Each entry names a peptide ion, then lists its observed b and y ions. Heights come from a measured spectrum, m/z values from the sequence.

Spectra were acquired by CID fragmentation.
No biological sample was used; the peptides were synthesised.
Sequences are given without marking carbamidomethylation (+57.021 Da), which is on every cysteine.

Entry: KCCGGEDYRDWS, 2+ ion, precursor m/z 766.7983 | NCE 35
[289.133, 4] "b2", [292.129, 1] "y2", [404.142, 1] "b7^2"
[407.156, 1] "y3", [421.177, 1] "y6^2", [449.164, 2] "b3"
[506.185, 1] "b4", [514.209, 1] "y8^2", [542.720, 1] "y9^2"
[563.206, 12] "b5", [563.257, 12] "y4", [563.724, 12] "b9^2"
[621.237, 59] "b10^2", [622.735, 2] "y10^2", [692.249, 7] "b6"
[702.751, 23] "y11^2", [714.277, 32] "b11^2", [726.321, 100] "y5"
[807.276, 73] "b7", [841.348, 12] "y6", [970.339, 6] "b8"
[970.390, 6] "y7", [1027.412, 7] "y8", [1084.433, 25] "y9"
[1126.440, 1] "b9", [1241.467, 5] "b10", [1244.464, 27] "y10"
[1404.494, 28] "y11", [1427.547, 1] "b11"

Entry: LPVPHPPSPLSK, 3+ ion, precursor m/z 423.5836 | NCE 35
[147.113, 1] "y1", [174.118, 1] "y3^2", [211.144, 10] "b2"
[222.644, 1] "y4^2", [234.145, 1] "y2", [266.160, 1] "y5^2"
[272.666, 3] "b5^2", [310.213, 5] "b3", [314.687, 1] "y6^2"
[321.192, 1] "b6^2", [347.229, 1] "y3", [363.213, 100] "y7^2"
[369.719, 1] "b7^2", [407.265, 1] "b4", [413.235, 1] "b8^2"
[431.743, 24] "y8^2", [444.282, 1] "y4", [461.761, 1] "b9^2"
[480.269, 62] "y9^2", [518.303, 2] "b10^2", [531.314, 2] "y5"
[544.324, 27] "b5", [561.819, 2] "b11^2", [628.366, 6] "y6"
[641.377, 1] "b6", [725.419, 24] "y7", [825.462, 1] "b8"
[862.478, 1] "y8", [922.515, 1] "b9", [959.531, 4] "y9"

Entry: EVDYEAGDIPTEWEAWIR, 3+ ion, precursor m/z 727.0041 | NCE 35
[229.118, 2] "b2", [273.163, 2] "y4^2", [288.203, 15] "y2"
[344.145, 1] "b3", [430.724, 2] "y6^2", [474.282, 23] "y3"
[495.246, 6] "y7^2", [545.319, 17] "y4", [594.296, 100] "y9^2"
[636.251, 18] "b5", [674.362, 18] "y5", [707.288, 21] "b6"
[708.351, 43] "y11^2", [736.862, 6] "y12^2", [764.310, 14] "b7"
[772.381, 16] "y13^2", [836.902, 8] "y14^2", [860.441, 20] "y6"
[879.337, 17] "b8", [918.434, 7] "y15^2", [975.947, 16] "y16^2"
[992.421, 35] "b9", [1025.481, 31] "y17^2", [1089.474, 2] "b10"
[1090.532, 3] "y8", [1187.584, 15] "y9", [1190.521, 4] "b11"
[1300.668, 2] "y10", [1319.564, 5] "b12", [1705.723, 1] "b15"
[1835.860, 1] "y15"

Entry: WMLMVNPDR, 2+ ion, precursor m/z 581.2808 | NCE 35
[175.119, 2] "y1", [251.124, 1] "y4^2", [290.146, 27] "y2"
[300.659, 1] "y5^2", [318.127, 32] "b2", [366.179, 1] "y6^2"
[387.199, 14] "y3", [422.721, 3] "y7^2", [431.211, 20] "b3"
[488.241, 1] "y8^2", [501.242, 33] "y4", [562.252, 12] "b4"
[600.310, 36] "y5", [661.320, 15] "b5", [731.350, 41] "y6"
[775.363, 7] "b6", [844.435, 100] "y7", [872.416, 1] "b7"
[975.475, 4] "y8", [987.443, 2] "b8"

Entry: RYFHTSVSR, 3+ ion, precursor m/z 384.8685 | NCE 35
[175.119, 10] "y1", [181.113, 1] "y3^2", [224.629, 1] "y4^2"
[262.151, 14] "y2", [275.153, 23] "y5^2", [302.653, 77] "b4^2"
[320.172, 5] "b2", [343.683, 19] "y6^2", [353.177, 100] "b5^2"
[396.693, 7] "b6^2", [417.217, 2] "y7^2", [446.227, 5] "b7^2"
[448.251, 89] "y4", [467.240, 57] "b3", [489.743, 12] "b8^2"
[498.749, 6] "y8^2", [549.299, 79] "y5", [604.299, 35] "b4"
[686.358, 2] "y6", [705.347, 1] "b5", [833.426, 1] "y7"

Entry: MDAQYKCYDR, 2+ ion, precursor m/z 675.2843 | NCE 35
[247.075, 4] "b2", [290.146, 1] "y2", [318.112, 4] "b3"
[369.168, 1] "b6^2", [371.171, 1] "y5^2", [446.170, 3] "b4"
[449.183, 1] "b7^2", [453.209, 8] "y3", [516.732, 3] "y7^2"
[552.251, 100] "y8^2", [588.228, 1] "b9^2", [609.764, 12] "y9^2"
[613.240, 25] "y4", [737.329, 1] "b6", [741.335, 20] "y5"
[897.359, 2] "b7", [904.398, 26] "y6", [1032.457, 3] "y7"
[1060.423, 1] "b8", [1103.494, 3] "y8", [1175.450, 9] "b9"
[1218.521, 2] "y9"

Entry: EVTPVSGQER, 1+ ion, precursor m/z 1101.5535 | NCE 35
[330.166, 1] "b3", [427.219, 1] "b4", [432.220, 2] "y3"
[489.242, 11] "y4", [526.287, 3] "b5", [576.274, 8] "y5"
[613.319, 1] "b6", [670.341, 1] "b7", [675.342, 1] "y6"
[772.395, 30] "y7", [798.399, 4] "b8", [873.442, 9] "y8"
[927.442, 6] "b9", [972.511, 100] "y9"

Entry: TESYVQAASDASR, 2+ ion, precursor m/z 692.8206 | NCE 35
[231.098, 11] "b2", [262.151, 5] "y2", [303.646, 1] "y6^2"
[318.130, 6] "b3", [333.188, 8] "y3", [339.164, 1] "y7^2"
[403.194, 1] "y8^2", [448.215, 19] "y4", [452.728, 6] "y9^2"
[481.193, 7] "b4", [534.259, 4] "y10^2", [535.247, 58] "y5"
[577.775, 17] "y11^2", [580.261, 21] "b5", [606.284, 57] "y6"
[642.297, 1] "y12^2", [677.321, 60] "y7", [708.320, 7] "b6"
[779.357, 16] "b7", [805.380, 100] "y8", [850.394, 17] "b8"
[904.448, 44] "y9", [937.426, 8] "b9", [1052.453, 6] "b10"
[1067.512, 13] "y10", [1123.490, 6] "b11", [1154.544, 39] "y11"
[1210.522, 4] "b12", [1283.586, 1] "y12"